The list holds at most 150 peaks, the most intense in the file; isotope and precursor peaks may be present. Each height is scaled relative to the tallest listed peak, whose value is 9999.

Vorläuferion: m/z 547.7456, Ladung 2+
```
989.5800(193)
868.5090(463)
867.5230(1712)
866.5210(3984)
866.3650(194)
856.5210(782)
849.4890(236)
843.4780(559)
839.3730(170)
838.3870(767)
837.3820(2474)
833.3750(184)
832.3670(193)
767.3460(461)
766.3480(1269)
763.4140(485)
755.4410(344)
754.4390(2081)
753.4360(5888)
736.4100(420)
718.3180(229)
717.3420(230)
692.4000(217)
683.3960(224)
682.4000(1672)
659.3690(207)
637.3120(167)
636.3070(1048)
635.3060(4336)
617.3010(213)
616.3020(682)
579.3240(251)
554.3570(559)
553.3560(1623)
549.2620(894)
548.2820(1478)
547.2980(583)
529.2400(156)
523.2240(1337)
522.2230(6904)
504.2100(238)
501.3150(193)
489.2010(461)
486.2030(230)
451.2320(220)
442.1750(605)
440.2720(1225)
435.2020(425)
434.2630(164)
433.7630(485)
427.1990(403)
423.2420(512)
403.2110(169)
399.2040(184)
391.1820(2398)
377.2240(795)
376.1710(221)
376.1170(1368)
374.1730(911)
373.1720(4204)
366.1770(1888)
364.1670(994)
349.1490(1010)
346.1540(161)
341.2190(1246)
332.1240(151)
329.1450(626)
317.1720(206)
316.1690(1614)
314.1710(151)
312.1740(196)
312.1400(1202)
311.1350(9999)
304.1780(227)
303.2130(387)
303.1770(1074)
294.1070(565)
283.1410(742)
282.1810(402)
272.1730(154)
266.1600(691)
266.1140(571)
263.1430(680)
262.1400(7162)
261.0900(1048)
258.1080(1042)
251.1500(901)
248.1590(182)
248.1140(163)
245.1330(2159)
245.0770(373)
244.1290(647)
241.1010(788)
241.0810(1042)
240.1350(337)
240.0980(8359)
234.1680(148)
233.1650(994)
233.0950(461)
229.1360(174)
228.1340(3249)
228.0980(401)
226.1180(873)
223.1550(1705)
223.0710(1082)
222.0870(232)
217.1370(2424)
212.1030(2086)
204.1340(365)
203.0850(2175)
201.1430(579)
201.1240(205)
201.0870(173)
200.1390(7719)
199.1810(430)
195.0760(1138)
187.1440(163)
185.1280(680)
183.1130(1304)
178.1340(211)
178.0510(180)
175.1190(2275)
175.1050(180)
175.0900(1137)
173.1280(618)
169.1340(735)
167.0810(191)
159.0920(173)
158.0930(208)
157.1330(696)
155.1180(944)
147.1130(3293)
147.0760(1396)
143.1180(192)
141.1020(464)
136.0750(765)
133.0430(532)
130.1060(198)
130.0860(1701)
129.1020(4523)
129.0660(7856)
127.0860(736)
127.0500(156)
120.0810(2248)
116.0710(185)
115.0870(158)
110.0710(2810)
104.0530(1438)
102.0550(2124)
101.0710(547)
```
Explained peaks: 101.07: imm(Q), 102.06: a1, 104.05: imm(M), 129.10: y1-H2O, 130.09: y1-NH3, 130.11: y1-H2O iso1, 147.11: y1, 240.10: b2-H2O, 241.08: b2-NH3, 241.10: b2-H2O iso1, 244.13: y2-H2O, 258.11: b2, 262.14: y2, 263.14: y2 iso1, 311.14: b3-H2O, 312.14: b3-H2O iso1, 316.17: int. AMI, 317.17: int. AMI iso1, 329.15: b3, 373.17: y3-H2O, 374.17: int. IME, 376.12: int. MED, 376.17: int. MIM, 391.18: y3, 442.18: b4-H2O, 489.20: int. IMED, 504.21: y4-H2O, 522.22: y4, 523.22: y4 iso1, 635.31: y5, 636.31: y5 iso1, 637.31: y5 iso2, 766.35: y6, 767.35: y6 iso1, 837.38: y7, 838.39: y7 iso1
Putative IDs:
#1 EQAMIMEDK - very high
PTMs: none
Molecular formula: C44H75N11O17S2
Calculated monoisotopic mass: 1093.4784 Da
Explained intensity: 43%
Backbone bonds with an ion: 7 of 8
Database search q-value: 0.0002
From protein: Heat shock protein hsp88 (hsp88, O74225)
Organism: Neurospora crassa
Observed mass: 1093.477 Da
Order not fixed by the main ion series: E1-Q2

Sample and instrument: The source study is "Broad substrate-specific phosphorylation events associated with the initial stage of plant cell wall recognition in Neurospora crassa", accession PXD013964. Species sampled: Neurospora crassa. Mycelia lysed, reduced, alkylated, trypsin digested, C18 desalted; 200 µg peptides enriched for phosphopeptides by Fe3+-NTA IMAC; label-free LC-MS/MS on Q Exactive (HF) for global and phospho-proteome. Recorded for this sample: strain: FGSC 2489; genotype: wild type; medium: Vogel's salts, pre-grown on 2% sucrose; treatment: glucomannodextrins; dose: 2 mM; time: 2 minute. The digestion used trypsin.